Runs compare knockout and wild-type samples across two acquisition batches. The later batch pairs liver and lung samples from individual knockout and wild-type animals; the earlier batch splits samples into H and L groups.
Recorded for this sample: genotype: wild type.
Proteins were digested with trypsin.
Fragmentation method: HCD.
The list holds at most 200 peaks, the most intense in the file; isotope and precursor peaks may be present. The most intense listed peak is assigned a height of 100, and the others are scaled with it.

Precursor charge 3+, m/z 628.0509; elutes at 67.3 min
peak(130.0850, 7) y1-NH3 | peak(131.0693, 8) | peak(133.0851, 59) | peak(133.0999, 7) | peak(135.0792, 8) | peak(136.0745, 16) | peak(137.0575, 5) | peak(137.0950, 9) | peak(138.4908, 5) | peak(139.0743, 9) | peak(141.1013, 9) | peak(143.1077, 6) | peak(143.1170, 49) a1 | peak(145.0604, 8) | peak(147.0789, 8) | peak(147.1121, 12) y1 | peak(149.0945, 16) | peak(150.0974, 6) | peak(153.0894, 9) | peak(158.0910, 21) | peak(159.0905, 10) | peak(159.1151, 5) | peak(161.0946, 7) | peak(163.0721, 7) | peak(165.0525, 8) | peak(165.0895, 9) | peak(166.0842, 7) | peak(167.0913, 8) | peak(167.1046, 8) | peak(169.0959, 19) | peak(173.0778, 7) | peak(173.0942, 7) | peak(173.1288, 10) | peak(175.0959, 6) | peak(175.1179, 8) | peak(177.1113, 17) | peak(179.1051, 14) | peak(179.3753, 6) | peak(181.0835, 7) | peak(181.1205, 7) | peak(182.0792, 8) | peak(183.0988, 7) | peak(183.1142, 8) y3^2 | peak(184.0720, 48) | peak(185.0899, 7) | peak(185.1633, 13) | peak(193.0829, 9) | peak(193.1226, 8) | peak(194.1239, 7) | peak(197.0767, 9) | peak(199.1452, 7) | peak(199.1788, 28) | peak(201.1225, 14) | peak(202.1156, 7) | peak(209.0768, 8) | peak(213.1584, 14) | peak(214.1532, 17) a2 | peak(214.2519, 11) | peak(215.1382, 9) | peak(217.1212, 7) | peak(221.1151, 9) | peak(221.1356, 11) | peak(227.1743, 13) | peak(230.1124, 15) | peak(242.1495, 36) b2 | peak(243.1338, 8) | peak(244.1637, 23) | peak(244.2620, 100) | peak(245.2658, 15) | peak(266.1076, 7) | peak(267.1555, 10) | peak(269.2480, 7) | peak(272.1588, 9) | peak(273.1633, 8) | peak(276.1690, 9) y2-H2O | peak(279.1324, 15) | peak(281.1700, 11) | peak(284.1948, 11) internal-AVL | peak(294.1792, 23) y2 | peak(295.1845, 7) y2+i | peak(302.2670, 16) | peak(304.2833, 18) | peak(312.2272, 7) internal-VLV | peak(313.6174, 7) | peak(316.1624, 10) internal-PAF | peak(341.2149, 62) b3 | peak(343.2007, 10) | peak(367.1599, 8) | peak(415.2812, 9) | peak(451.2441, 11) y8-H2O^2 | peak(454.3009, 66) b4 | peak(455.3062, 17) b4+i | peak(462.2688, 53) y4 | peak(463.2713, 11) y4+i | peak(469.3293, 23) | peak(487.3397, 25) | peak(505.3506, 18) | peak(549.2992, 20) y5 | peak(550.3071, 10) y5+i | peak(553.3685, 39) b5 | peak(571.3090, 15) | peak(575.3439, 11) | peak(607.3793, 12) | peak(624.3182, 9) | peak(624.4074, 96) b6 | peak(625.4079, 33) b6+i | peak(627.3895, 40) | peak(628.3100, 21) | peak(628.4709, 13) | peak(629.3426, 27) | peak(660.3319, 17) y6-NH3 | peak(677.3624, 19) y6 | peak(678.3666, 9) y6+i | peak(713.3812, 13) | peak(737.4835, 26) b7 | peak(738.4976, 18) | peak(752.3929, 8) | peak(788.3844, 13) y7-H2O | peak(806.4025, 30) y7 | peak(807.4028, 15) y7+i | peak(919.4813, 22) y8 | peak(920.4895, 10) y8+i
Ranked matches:
- (cam)-LAVLVALIILEQSPAFK	75%
- none of these	25%